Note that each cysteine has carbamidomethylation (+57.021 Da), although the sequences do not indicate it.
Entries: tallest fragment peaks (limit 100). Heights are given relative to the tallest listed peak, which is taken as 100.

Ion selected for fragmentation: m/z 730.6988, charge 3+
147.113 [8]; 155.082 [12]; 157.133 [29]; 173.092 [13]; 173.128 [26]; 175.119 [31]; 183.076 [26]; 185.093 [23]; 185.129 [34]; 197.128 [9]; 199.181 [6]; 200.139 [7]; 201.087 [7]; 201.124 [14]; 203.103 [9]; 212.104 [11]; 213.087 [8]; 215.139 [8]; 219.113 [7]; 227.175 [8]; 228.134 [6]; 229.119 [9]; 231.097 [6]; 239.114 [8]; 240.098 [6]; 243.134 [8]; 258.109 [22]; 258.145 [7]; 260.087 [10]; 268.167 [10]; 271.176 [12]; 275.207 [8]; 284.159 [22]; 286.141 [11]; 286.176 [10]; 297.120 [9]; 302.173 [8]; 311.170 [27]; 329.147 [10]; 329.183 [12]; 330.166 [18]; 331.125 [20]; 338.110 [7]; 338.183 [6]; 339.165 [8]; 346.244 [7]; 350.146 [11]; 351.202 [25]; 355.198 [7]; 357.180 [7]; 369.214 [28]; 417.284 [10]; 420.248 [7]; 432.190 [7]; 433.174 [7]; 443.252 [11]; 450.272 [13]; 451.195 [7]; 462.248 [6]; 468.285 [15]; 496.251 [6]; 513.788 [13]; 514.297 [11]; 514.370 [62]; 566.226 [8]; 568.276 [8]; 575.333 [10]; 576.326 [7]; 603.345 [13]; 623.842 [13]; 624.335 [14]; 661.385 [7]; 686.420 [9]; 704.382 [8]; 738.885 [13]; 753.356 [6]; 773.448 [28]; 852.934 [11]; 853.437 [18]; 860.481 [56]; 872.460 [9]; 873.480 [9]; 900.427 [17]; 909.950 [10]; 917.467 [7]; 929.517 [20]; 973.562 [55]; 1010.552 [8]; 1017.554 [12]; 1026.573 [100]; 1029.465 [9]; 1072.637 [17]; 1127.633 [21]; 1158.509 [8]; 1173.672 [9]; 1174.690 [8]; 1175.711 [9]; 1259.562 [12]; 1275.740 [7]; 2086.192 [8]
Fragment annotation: y1 +R 175.119, y3 +WT 462.248, y4 +L 575.333, y5 +E 704.382, y7 +PK 929.517, y8 +P 1026.573, y8++ 513.788, y9 +T 1127.633, y12++ +PDH 738.885, y15++ +LED 917.467, b2 +EA 201.087, b3 +G 258.109, b4 +V 357.180, y10-H2O++ 623.842, y10-NH3++ 624.335, b2-H2O 183.076, b3-H2O 240.098, b4-H2O 339.165, a2 173.092, a4 329.183, internal AGV 228.134, internal PDH 350.146, internal PKE 355.198, internal PDHT 451.195, internal PKEL 468.285
Proposed peptide: EAGVLEDPDHTPPKELWTR
Estimated probability: 0.99
Lower-ranked matches: nothing close
Theoretical neutral mass: 2189.0753 Da
Share of listed intensity explained: 29%
Bonds covered: 11 of 18
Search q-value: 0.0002
Source protein: Argininosuccinate synthase (MMYC01_202371, A0A175W9J8)
Residues: 206-224
Protein's organism: Madurella mycetomatis
Neutral mass: 2189.075 Da

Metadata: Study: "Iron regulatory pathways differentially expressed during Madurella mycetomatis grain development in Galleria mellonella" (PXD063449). Sample organism: Madurella mycetomatis. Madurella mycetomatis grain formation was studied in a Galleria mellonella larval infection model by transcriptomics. Proteolysis was carried out with trypsin. MS/MS on Q Exactive, fragmentation by HCD.